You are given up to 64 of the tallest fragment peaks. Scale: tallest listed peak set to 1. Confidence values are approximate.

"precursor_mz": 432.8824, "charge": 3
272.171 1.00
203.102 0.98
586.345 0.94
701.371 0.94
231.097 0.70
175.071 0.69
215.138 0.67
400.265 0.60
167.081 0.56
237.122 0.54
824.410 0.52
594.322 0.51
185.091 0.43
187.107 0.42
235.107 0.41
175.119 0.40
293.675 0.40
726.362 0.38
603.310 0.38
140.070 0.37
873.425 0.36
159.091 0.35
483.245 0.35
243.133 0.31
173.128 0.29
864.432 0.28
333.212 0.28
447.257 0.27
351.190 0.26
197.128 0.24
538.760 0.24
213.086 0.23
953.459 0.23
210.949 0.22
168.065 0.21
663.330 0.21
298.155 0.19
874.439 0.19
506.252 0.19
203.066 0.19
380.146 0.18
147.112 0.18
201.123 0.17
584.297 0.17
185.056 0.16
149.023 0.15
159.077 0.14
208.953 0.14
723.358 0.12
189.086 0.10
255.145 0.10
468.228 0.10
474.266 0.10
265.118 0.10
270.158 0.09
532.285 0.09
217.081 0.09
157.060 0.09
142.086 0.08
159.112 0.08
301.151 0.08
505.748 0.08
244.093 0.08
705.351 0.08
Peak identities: y1 (147.112); a2 (203.102); b2-H2O (213.086); b2 (231.097); y2 (333.212); y3 (447.257); y7-H2O²⁺ (468.228); y4 (594.322); y5-H2O (705.351); y5 (723.358); y6 (824.410); y7 (953.459)
Best candidate: TELETEFNK(+58.01)K (confidence 0.70); or none of these (confidence 0.30)

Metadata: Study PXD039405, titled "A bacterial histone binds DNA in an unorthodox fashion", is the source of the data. For digestion, trypsin was used. Tandem mass spectra were obtained by HCD.